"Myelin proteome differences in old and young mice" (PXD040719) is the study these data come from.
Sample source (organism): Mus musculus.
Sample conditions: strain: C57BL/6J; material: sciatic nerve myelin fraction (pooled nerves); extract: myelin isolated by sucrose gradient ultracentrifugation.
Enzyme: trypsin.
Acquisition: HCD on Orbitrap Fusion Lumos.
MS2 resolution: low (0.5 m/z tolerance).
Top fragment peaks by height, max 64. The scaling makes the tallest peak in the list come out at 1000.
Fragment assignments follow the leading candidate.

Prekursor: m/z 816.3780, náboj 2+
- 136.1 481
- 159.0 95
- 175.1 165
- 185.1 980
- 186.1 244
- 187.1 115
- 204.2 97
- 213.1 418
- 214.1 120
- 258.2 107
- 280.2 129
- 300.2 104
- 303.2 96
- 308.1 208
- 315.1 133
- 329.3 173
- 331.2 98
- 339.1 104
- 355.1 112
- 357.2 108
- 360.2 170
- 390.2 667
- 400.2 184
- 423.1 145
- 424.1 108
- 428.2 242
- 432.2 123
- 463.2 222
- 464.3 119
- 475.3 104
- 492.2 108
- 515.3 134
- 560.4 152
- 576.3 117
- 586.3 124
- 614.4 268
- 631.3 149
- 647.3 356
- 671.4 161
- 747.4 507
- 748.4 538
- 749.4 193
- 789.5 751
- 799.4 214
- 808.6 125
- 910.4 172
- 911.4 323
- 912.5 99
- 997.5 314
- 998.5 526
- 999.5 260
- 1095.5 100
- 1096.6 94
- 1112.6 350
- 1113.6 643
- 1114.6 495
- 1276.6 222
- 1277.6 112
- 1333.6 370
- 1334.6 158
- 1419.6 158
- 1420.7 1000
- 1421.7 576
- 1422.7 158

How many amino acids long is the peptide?
Number of residues: 15.

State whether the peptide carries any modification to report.
No, none.

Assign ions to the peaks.
* 175.1 = y1
* 303.2 = y2
* 360.2 = y3
* 463.2 = y4
* 576.3 = y5
* 747.4 = y7
* 910.4 = y8
* 997.5 = y9
* 1112.6 = y10
* 1419.6 = y13
* 213.1 = b2
* 300.2 = b3
* 357.2 = b4
* 339.1 = b4-18
* 185.1 = a2
* 329.3 = a4
* 492.2 = a5
* 136.1 = Imm-Y

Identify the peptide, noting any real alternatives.
#1 LVSGYDSYGNICGQR, near certain

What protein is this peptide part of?
Choline transporter-like protein 1 (Slc44a1, Q6X893), residues 57 to 71.